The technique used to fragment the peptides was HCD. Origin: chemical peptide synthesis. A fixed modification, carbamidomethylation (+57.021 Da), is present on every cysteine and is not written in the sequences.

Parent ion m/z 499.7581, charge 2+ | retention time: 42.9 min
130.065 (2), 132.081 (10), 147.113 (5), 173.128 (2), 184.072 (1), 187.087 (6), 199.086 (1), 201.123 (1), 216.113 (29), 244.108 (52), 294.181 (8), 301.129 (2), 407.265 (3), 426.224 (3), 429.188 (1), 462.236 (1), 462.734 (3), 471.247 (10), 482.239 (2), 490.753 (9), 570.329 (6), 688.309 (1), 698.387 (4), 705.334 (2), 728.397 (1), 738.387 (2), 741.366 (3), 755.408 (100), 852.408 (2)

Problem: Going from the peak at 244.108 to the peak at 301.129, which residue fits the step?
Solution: A gap of 57.021 fits glycine (G), residue mass 57.021.

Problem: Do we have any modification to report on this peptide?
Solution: Modifications to report: none.

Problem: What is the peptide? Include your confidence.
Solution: GWGQYLFK, probability 99%

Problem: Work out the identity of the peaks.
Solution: 147.113 y1, 216.113 a2, 244.108 b2, 294.181 y2, 301.129 b3, 407.265 y3, 429.188 b4, 462.236 GQYL internal, 462.734 y7-17^2, 471.247 y7^2, 490.753 parent-18^2, 570.329 y4, 688.309 b6-17, 698.387 y5, 705.334 b6, 738.387 y6-17, 755.408 y6, 852.408 b7

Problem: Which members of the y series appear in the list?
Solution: y1, y2, y3, y4, y5, y6 and y7.

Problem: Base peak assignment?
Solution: The m/z 755.408 peak is y6, meaning the last 6 residues (GQYLFK), charge 1+.

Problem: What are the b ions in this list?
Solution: b2, b3, b4, b6 and b7.

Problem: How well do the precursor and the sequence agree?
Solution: The calculated m/z is 499.7584, so the error is -0.5 ppm.